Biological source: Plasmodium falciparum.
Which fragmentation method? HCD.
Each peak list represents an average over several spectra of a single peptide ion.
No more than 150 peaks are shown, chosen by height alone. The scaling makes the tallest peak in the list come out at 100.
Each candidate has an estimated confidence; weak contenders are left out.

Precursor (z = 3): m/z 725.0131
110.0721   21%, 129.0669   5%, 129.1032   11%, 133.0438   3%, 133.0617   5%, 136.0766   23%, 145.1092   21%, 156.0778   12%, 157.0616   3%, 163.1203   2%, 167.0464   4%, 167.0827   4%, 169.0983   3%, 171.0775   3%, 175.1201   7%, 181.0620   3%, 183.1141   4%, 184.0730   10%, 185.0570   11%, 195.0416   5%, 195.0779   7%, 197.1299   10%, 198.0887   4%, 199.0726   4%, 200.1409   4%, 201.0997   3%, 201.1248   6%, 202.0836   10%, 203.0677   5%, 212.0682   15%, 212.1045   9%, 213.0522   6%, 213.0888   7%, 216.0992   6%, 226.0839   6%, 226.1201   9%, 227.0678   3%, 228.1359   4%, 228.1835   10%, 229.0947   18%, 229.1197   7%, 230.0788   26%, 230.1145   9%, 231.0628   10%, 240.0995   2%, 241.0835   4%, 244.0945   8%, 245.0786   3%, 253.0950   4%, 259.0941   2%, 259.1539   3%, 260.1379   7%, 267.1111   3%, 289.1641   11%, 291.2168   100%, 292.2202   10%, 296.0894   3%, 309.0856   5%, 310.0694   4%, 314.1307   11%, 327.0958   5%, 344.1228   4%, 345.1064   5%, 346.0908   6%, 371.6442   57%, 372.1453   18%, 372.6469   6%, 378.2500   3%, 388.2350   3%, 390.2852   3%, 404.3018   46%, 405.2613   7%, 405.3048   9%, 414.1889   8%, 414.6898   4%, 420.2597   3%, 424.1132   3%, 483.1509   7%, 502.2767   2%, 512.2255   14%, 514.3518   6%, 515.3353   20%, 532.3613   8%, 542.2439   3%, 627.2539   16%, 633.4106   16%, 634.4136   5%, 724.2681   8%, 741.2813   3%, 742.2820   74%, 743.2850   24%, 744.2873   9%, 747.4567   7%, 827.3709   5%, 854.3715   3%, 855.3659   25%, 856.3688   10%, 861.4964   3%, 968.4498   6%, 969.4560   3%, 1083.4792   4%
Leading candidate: (itraq4)-DHDDDILDDNNNTQLK(itraq4)
Estimated probability: 99%
Lower-ranked matches: none
PTMs: an iTRAQ 4-plex tag on the N-terminus and an iTRAQ 4-plex tag on K16
Monoisotopic mass: 2172.0175 Da
Matched intensity: 70%
Residues whose order the peaks leave open: H2-D3, D9-N10
Marked peaks:
ion	m/z
y1	291.2168
b5	742.2820
b5^2	371.6442
y2	404.3018
internal-DN	230.0788
b6	855.3659
b5 iso1	743.2850
immonium H	110.0721
intact tag	145.1092
y3-NH3	515.3353
internal-NN	229.0947
b5^2 iso1	372.1453
b4	627.2539
y4	633.4106
b3	512.2255
b4^2	314.1307
y1 iso1	292.2202
internal-DD	231.0628
b6 iso1	856.3688
internal-DN-CO	202.0836
b5 iso2	744.2873
internal-TQ-H2O	212.1045
y2 iso1	405.3048
internal-TQ	230.1145
y3	532.3613
internal-DI	229.1197
internal-HDDD	483.1509
y5	747.4567
b1	260.1379
internal-DDD	346.0908
b5^2 iso2	372.6469
internal-DI-CO	201.1248
internal-NT	216.0992
b7	968.4498
y3-H2O	514.3518
y4 iso1	634.4136
internal-DDN	345.1064
internal-DD-CO	203.0677
a6	827.3709
internal-NT-H2O	198.0887
internal-DNN	344.1228
internal-HD	253.0950
b8	1083.4792
b7 iso1	969.4560
b8^2	542.2439
internal-NN-CO	201.0997
y6	861.4964